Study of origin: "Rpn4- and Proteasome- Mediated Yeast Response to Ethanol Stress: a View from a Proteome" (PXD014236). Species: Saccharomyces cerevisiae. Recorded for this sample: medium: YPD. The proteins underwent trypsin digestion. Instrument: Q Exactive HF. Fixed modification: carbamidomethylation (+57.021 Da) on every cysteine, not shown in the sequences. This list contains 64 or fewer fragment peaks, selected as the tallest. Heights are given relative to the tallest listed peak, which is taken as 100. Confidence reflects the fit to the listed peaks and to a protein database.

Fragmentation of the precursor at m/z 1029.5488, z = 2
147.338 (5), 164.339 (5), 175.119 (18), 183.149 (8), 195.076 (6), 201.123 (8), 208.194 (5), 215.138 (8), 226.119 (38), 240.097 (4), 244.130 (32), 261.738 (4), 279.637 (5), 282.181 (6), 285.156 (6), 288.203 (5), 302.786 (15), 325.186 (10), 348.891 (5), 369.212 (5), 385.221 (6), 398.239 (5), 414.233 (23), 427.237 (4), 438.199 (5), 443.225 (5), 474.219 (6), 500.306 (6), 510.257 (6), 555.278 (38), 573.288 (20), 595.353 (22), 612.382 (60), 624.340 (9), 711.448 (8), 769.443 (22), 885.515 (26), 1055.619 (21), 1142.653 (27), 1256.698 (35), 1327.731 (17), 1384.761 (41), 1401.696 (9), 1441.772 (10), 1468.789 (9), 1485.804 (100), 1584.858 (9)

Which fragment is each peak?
[(175.119, "y1+"), (201.123, "internal VT"), (244.130, "internal DK"), (288.203, "y2+"), (325.186, "internal PIN"), (385.221, "y3-NH3+"), (474.219, "b4+"), (555.278, "b5-H2O+"), (573.288, "b5+"), (595.353, "y5-NH3+"), (612.382, "y5+"), (711.448, "y6+"), (885.515, "y8+"), (1055.619, "y10+"), (1142.653, "y11+"), (1256.698, "y12+"), (1327.731, "y13+"), (1384.761, "y14+"), (1485.804, "y15+"), (1584.858, "y16+")]

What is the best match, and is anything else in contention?
ETDKVTGANSGISSVPINLR
Estimated probability: 0.90
Competing matches: -

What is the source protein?
Vacuolar protein sorting-associated protein 1 (VPS1, P21576), residues 146 to 165.

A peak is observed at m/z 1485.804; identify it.
m/z 1485.804 is assigned as y15+, that is, the last 15 residues (TGANSGISSVPINLR), charge 1+.

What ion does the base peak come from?
It is y15+ at m/z 1485.804: the last 15 residues (TGANSGISSVPINLR), charge 1+.